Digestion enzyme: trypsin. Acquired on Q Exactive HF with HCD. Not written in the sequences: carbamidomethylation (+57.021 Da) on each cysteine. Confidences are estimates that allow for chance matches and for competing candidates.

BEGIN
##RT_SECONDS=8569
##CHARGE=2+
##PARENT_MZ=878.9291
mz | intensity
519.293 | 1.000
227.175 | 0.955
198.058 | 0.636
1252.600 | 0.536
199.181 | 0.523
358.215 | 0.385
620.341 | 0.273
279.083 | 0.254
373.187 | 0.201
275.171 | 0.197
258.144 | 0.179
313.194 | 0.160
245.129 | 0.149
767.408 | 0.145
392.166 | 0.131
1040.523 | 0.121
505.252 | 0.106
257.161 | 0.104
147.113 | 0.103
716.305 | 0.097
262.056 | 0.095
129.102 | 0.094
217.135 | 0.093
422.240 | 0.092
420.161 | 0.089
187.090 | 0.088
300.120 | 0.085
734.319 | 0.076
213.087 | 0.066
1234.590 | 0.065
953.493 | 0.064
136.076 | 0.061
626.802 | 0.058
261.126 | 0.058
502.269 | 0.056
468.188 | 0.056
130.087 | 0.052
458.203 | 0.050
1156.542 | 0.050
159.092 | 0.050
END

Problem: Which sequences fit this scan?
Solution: LLMM(ox)PDSWFTPFQK, probability 98%

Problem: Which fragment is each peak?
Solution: 147.11 [y1], 275.17 [y2], 422.24 [y3], 519.29 [y4], 620.34 [y5], 767.41 [y6], 953.49 [y7], 1040.52 [y8], 1252.60 [y10], 626.80 [y10²⁺], 227.18 [b2], 358.22 [b3], 505.25 [b4], 129.10 [y1-H2O], 130.09 [y1-NH3], 257.16 [y2-H2O], 258.14 [y2-NH3], 502.27 [y4-NH3], 1234.59 [y10-H2O], 199.18 [a2], 213.09 [int PD], 217.14 [int PF-CO], 245.13 [int PF], 279.08 [int MM(ox)], 300.12 [int PDS], 373.19 [int PFQ], 392.17 [int LMM(ox)], 734.32 [int PDSWFT], 159.09 [imm W]

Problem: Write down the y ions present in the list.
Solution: y1, y2, y3, y4, y5, y6, y7, y8 and y10.

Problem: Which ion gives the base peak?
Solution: The annotation at m/z 519.293 is y4, which stands for the last 4 residues (PFQK), charge 1+.

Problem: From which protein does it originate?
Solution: ATP synthase F(0) complex subunit B2, mitochondrial (asb-2, Q19126, Caenorhabditis elegans), residues 109 to 122.